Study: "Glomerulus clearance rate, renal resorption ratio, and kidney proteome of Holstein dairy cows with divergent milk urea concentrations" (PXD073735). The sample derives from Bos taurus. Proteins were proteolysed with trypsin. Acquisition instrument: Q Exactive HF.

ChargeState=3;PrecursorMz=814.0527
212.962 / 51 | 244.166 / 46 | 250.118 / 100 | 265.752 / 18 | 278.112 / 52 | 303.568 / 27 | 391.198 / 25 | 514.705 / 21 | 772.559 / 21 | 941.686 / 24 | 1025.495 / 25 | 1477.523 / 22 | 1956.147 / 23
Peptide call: NYINQYSEVAIQM[Oxidation]VMHMQPK
Chance of being right: 0.25
Runners-up: NYINQYSEVAIQMVM[Oxidation]HMQPK - 0.20; NYINQYSEVAIQMVMHM[Oxidation]QPK - 0.15; another sequence or form - 0.40
The doubt is over which residue is modified.
Ion assignments under the best match: 244.166 -> y2; 1025.495 -> y17^2+; 278.112 -> b2; 391.198 -> b3; 250.118 -> a2